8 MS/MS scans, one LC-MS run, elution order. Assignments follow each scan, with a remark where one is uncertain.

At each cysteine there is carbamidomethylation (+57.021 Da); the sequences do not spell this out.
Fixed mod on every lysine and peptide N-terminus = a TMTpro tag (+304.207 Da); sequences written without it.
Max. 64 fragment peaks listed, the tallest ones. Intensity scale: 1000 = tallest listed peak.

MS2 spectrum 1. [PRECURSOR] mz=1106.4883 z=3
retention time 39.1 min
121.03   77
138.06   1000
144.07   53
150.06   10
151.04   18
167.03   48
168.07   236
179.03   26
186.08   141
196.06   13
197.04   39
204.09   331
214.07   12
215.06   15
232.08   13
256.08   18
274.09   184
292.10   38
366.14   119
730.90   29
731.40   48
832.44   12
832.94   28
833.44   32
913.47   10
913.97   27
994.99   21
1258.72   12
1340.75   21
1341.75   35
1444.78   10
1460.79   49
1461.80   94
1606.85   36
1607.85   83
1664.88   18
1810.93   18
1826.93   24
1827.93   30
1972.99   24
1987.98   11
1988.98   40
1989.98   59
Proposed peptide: no peptide assigned

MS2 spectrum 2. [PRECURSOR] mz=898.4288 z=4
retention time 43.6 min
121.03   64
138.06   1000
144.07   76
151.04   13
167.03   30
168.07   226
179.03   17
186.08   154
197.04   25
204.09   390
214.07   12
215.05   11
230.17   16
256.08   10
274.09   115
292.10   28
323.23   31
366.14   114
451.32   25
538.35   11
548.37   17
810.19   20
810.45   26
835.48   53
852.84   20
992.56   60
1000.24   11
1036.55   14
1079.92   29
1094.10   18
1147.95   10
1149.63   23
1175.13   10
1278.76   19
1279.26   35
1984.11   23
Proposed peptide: NETLALPAESK with an N-glycan of about 1810 Da, composition not settled - good, 90%
Peak annotations: 138.06 is HexNAc fragment, 144.07 is HexNAc fragment, 168.07 is HexNAc-2H2O, 186.08 is HexNAc-H2O, 204.09 is HexNAc, 366.14 is HexHexNAc, 451.32 is y(1), 538.35 is y(2), 835.48 is y(5), 992.56 is Y1++, 1094.10 is Y2++, 1175.13 is Y3++, 1984.11 is Y1

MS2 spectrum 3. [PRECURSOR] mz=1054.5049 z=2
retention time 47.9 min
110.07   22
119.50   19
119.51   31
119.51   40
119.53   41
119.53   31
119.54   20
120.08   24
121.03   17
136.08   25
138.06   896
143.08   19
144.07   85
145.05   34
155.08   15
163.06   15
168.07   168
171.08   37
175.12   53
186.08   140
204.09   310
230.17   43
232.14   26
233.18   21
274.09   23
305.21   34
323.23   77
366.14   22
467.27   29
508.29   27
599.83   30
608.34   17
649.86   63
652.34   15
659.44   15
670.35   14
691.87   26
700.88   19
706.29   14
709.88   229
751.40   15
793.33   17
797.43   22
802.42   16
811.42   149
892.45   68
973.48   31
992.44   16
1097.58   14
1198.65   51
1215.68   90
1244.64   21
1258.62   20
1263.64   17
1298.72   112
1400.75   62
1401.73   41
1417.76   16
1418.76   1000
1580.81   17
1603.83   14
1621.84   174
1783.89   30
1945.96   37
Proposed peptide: N(HexNAc2Hex3)GSLFAFR - good, 90%
Modifications: an N-glycan of composition HexNAc2Hex3 on N1; Matched intensity: 74%; Organism: Homo sapiens; Order not fixed by the main ion series: G2-F7
Peak annotations: 120.08 is imm. F, 138.06 is HexNAc fragment, 144.07 is HexNAc fragment, 168.07 is HexNAc-2H2O, 175.12 is y(1), 186.08 is HexNAc-H2O, 204.09 is HexNAc, 305.21 is intact tag, 366.14 is HexHexNAc, 608.34 is Y0++, 709.88 is Y1++, 797.43 is y(7), 811.42 is Y2++, 892.45 is Y3++, 973.48 is Y4++, 1215.68 is Y0, 1418.76 is Y1, 1621.84 is Y2, 1783.89 is Y3, 1945.96 is Y4

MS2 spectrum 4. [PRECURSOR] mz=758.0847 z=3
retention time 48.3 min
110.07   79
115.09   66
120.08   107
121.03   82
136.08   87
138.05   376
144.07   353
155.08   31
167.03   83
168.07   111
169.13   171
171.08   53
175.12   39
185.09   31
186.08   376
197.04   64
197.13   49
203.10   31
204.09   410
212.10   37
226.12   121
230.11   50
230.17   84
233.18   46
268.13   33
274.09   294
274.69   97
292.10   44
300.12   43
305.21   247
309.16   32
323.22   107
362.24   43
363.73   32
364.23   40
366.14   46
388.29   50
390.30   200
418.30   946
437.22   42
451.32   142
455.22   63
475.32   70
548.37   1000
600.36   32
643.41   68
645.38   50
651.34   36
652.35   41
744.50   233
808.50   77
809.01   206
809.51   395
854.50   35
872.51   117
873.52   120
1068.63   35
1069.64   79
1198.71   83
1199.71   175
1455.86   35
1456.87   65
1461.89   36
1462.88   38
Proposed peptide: IPQT(O-HexNAc1Hex1NeuAc1)QPVPK - good, 90%
Modifications: O-linked sugar of composition HexNAc1Hex1NeuAc1 on T4; Matched intensity: 70%; Organism: Homo sapiens; Order not fixed by the main ion series: P2-Q3, T4-Q5, P6-V7
Peak annotations: 138.05 is HexNAc fragment, 144.07 is HexNAc fragment, 168.07 is HexNAc-2H2O, 169.13 is int. PV-CO, 186.08 is HexNAc-H2O, 197.13 is int. PV, 204.09 is HexNAc, 212.10 is int. QT-H2O, 226.12 is int. PQ, 230.11 is int. QT, 274.09 is NeuAc-H2O, 274.69 is y(2)++, 292.10 is NeuAc, 305.21 is intact tag, 366.14 is HexHexNAc, 390.30 is a(1), 418.30 is b(1), 451.32 is y(1), 455.22 is int. PQTQ, 548.37 is y(2), 643.41 is b(3), 651.34 is int. PQTQPV, 744.50 is y(4), 808.50 is Y0++, 854.50 is b(5)-H2O, 872.51 is b(5), 873.52 is b(5) M+1, 1068.63 is b(7), 1198.71 is y(8)

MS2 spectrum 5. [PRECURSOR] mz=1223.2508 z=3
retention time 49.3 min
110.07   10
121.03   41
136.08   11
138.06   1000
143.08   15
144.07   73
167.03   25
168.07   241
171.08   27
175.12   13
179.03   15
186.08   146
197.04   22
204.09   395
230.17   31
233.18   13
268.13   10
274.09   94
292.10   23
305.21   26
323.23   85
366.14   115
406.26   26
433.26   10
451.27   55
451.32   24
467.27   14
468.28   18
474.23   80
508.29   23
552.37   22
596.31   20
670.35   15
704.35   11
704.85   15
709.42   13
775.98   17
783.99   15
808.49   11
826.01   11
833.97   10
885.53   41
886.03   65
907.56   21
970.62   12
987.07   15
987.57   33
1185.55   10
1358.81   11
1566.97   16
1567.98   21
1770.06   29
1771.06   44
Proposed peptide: TPLTANITK, glycosylated (about 2101 Da of glycan, composition uncertain) - good, 90%
Peak annotations: 138.06 is HexNAc fragment, 144.07 is HexNAc fragment, 168.07 is HexNAc-2H2O, 186.08 is HexNAc-H2O, 204.09 is HexNAc, 274.09 is NeuAc-H2O, 292.10 is NeuAc, 305.21 is intact tag, 366.14 is HexHexNAc, 406.26 is b(1), 451.32 is y(1), 552.37 is y(2), 783.99 is Y0++, 885.53 is Y1++, 886.03 is Y1++ M+1, 987.07 is Y2++, 987.57 is Y2++ M+1, 1566.97 is Y0, 1567.98 is Y0 M+1, 1770.06 is Y1, 1771.06 is Y1 M+1

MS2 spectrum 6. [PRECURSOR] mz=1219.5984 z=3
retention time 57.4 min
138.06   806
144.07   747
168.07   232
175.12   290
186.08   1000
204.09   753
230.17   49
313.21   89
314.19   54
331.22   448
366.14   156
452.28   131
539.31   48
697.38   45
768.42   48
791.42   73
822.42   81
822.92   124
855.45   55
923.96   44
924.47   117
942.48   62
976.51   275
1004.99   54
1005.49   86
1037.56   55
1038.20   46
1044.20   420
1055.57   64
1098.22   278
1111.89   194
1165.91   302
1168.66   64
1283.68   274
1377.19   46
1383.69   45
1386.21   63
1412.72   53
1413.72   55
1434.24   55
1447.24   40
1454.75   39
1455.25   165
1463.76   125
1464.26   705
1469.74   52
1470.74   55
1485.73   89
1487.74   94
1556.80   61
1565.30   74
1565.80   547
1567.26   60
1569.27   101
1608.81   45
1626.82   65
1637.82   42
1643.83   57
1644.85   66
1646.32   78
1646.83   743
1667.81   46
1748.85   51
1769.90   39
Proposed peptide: FSGTASSIIDEGLGEVGTVNEIDRR with O-linked sugar of composition HexNAc2Hex2 (+730.264 Da) (unlocalised) - good, 90%
Peak annotations: 138.06 is HexNAc fragment, 144.07 is HexNAc fragment, 168.07 is HexNAc-2H2O, 175.12 is y(1), 186.08 is HexNAc-H2O, 204.09 is HexNAc, 313.21 is y(2)-H2O, 314.19 is y(2)-NH3, 331.22 is y(2), 366.14 is HexHexNAc, 452.28 is b(1), 539.31 is b(2), 697.38 is b(4), 768.42 is b(5), 822.42 is y(15)++, 822.92 is y(15)++ M+1, 855.45 is b(6), 924.47 is b(7)-H2O, 942.48 is b(7), 1037.56 is b(8)-H2O, 1055.57 is b(8), 1168.66 is b(9), 1283.68 is b(10), 1412.72 is b(11), 1413.72 is b(11) M+1, 1463.76 is Y0++, 1469.74 is b(12), 1470.74 is b(12) M+1, 1565.30 is Y1++, 1626.82 is y(15)-NH3, 1643.83 is y(15), 1644.85 is y(15) M+1

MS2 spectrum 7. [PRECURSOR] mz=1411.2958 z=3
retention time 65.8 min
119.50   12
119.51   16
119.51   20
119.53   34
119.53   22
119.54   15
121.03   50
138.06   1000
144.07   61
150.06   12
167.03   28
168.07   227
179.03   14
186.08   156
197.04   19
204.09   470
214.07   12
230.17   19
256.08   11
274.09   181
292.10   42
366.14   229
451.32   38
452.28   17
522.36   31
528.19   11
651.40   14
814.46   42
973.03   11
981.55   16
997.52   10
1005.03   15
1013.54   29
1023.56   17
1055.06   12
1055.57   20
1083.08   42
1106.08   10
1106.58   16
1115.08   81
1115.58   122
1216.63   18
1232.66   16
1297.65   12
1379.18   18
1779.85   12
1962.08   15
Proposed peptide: FLN(HexNAc4Hex5NeuAc2)DTM(ox)AVYEAK as its M+1 isotope - good, 90%
Modifications: an N-glycan of composition HexNAc4Hex5NeuAc2 on N3 and oxidation on M6; Matched intensity: 85%; Organism: Homo sapiens; Order not fixed by the main ion series: L2-D4, T5-V8
Peak annotations: 138.06 is HexNAc fragment, 144.07 is HexNAc fragment, 168.07 is HexNAc-2H2O, 186.08 is HexNAc-H2O, 204.09 is HexNAc, 274.09 is NeuAc-H2O, 292.10 is NeuAc, 366.14 is HexHexNAc, 451.32 is y(1), 452.28 is b(1), 522.36 is y(2), 528.19 is Hex2HexNAc, 651.40 is y(3), 814.46 is y(4), 1013.54 is Y0++, 1115.08 is Y1++, 1115.58 is Y1++ M+1, 1216.63 is Y2++, 1232.66 is y(8), 1297.65 is Y3++

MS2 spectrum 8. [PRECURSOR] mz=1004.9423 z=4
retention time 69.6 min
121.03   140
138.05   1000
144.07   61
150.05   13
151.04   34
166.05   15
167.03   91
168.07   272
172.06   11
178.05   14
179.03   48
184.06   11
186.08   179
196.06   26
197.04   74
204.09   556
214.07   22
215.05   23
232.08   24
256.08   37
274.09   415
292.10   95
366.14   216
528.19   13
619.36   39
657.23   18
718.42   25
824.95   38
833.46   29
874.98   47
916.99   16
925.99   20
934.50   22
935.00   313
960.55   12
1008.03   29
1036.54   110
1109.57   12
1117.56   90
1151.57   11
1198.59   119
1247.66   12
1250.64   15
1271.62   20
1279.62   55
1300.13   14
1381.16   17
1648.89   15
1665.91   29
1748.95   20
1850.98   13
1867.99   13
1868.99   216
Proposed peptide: N(HexNAc4Hex5Fuc1NeuAc2)ASEIEVPFVTR - good, 90%
Modifications: an N-glycan of composition HexNAc4Hex5Fuc1NeuAc2 on N1; Matched intensity: 82%; Organism: Homo sapiens; Order not fixed by the main ion series: A2-E4, I5-E6, P8-R12
Peak annotations: 138.05 is HexNAc fragment, 144.07 is HexNAc fragment, 168.07 is HexNAc-2H2O, 186.08 is HexNAc-H2O, 204.09 is HexNAc, 274.09 is NeuAc-H2O, 292.10 is NeuAc, 366.14 is HexHexNAc, 528.19 is Hex2HexNAc, 619.36 is y(5), 657.23 is HexHexNAcNeuAc, 718.42 is y(6), 833.46 is Y0++, 935.00 is Y1++, 960.55 is y(8), 1008.03 is Y1+Fuc++, 1036.54 is Y2++, 1109.57 is Y2+Fuc++, 1117.56 is Y3++, 1198.59 is Y4++, 1247.66 is y(11), 1279.62 is Y5++, 1665.91 is Y0, 1868.99 is Y1

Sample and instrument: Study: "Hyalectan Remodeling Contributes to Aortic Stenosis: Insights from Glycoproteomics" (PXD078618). Sample from Homo sapiens. Glycoproteomic profiling of human aortic valve leaflets to study extracellular matrix and proteoglycan (hyalectan) remodeling in calcific aortic valve disease. Control valves from transplant donors were compared with noncalcified and calcified regions of diseased valves, multiplexed by TMTpro labelling with a pooled reference channel. Recorded for this sample: material: aortic valve leaflet; extract: guanidine HCl extract, glycopeptide enriched (HILIC-Z); multiplexed groups: control valve, noncalcified and calcified regions of diseased valve, pooled reference. Proteins were digested with trypsin. Spectra from Orbitrap Ascend, fragmentation method HCD.